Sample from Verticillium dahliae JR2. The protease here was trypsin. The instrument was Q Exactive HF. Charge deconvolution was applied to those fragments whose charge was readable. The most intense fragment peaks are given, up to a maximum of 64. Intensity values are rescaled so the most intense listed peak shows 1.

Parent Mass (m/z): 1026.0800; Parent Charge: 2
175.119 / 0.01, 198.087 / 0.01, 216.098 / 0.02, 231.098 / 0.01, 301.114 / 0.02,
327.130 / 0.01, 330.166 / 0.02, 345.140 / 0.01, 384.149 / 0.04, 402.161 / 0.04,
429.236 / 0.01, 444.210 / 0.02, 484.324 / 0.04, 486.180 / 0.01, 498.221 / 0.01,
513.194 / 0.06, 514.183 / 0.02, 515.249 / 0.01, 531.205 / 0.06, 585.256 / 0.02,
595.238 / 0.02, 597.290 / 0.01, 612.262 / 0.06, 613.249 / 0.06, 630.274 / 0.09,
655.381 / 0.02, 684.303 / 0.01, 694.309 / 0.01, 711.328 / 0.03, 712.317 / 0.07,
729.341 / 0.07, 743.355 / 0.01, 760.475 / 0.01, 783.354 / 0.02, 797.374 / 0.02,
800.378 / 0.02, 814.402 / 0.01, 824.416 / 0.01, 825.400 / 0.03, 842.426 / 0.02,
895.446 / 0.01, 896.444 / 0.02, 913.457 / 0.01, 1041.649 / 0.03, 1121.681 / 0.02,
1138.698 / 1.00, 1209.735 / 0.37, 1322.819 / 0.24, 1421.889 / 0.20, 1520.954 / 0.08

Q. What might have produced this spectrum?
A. DANTEVVIAPPALYLPLVR, 99%

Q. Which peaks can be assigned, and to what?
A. 175.119 is y1, 198.087 is internal NT-H2O, 216.098 is internal NT, 231.098 is internal TE, 301.114 is b3, 327.130 is internal NTE-H2O, 330.166 is internal TEV, 345.140 is internal NTE, 384.149 is b4-H2O, 402.161 is b4, 429.236 is internal TEVV, 444.210 is internal NTEV, 484.324 is y4, 513.194 is b5-H2O, 514.183 is b5-NH3, 531.205 is b5, 612.262 is b6-H2O, 613.249 is b6-NH3, 630.274 is b6, 655.381 is internal PPALYL, 711.328 is b7-H2O, 712.317 is b7-NH3, 729.341 is b7, 760.475 is y6, 824.416 is b8-H2O, 825.400 is b8-NH3, 842.426 is b8, 895.446 is b9-H2O, 896.444 is b9-NH3, 913.457 is b9, 1041.649 is y9, 1121.681 is y10-NH3, 1138.698 is y10, 1209.735 is y11, 1322.819 is y12, 1421.889 is y13, 1520.954 is y14

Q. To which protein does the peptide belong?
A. Triosephosphate isomerase (BJF96_g1677, A0A2J8EY50), residues 33 to 51.

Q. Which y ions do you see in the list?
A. y1, y4, y6, y9, y10, y11, y12, y13 and y14.

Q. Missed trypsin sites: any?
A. The peptide contains none.

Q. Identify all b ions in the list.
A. b3, b4, b5, b6, b7, b8 and b9.